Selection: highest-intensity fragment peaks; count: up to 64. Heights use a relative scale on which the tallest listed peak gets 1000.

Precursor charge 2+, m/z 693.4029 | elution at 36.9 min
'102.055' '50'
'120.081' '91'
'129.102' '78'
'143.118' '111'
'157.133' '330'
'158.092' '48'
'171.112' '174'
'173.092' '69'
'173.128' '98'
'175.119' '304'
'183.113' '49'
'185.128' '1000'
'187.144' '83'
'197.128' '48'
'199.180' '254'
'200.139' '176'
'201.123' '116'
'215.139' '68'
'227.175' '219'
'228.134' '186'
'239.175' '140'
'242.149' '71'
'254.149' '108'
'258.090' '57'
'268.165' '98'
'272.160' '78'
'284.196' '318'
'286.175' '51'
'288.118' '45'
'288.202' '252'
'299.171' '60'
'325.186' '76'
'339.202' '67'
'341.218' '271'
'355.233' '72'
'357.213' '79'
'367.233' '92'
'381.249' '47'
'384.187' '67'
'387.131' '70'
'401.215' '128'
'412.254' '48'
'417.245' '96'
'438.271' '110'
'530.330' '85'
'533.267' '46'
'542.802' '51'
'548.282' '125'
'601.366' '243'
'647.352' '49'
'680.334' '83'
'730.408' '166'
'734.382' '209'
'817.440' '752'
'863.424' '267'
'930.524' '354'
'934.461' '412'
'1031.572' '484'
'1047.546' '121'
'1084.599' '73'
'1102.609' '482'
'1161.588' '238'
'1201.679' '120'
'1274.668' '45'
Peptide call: LAVATLSEALELR
Match confidence: 0.99
Modifications: none
Formula: C61H108N16O20
Theoretical neutral mass: 1384.7926 Da
Cleavages seen: 11 of 12
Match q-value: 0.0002
Protein match: Alanine racemase (SAMN05660923_01007, A0A1H2V3N4)
Protein positions: 64-76
Order taken from the database: L1-A2
Marked peaks: 102.06: E immonium, 143.12: internal-AV-CO, 157.13: a2, 158.09: y1-NH3, 171.11: internal-AV, 173.09: internal-AT, 173.13: internal-LS-CO, 175.12: y1, 183.11: internal-LS-H2O, 185.13: b2, 187.14: internal-TL-CO, 197.13: internal-TL-H2O, 201.12: internal-LS, 215.14: internal-TL, 242.15: internal-AVA, 254.15: internal-VAT-H2O, 268.17: internal-ATL-H2O, 272.16: internal-VAT, 284.20: b3, 286.18: internal-ATL, 288.12: internal-SEA, 288.20: y2, 355.23: b4, 417.25: y3, 438.27: b5-H2O, 530.33: y4, 542.80: y10-H2O(2+), 601.37: y5, 730.41: y6, 817.44: y7, 930.52: y8, 1031.57: y9, 1084.60: y10-H2O, 1102.61: y10, 1201.68: y11

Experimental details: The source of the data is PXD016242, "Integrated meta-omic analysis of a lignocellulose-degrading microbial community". Cells separated from substrate by centrifugation, bead-beating lysis, SDS-PAGE with each lane cut into 16 slices, in-gel trypsin digestion, C18 desalting; nanoLC-MS/MS on Q Exactive, 90 min gradient, data-dependent top-10, label-free quantification. Recorded for this sample: organism: SEM1b microbial consortium (Ruminiclostridium thermocellum, Coprothermobacter proteolyticus, Methanothermobacter thermautotrophicus and others); material: cells from culture; medium: spruce cellulose medium; time: 13 h. Proteins were proteolysed with trypsin. Recorded with HCD fragmentation (instrument: Q Exactive).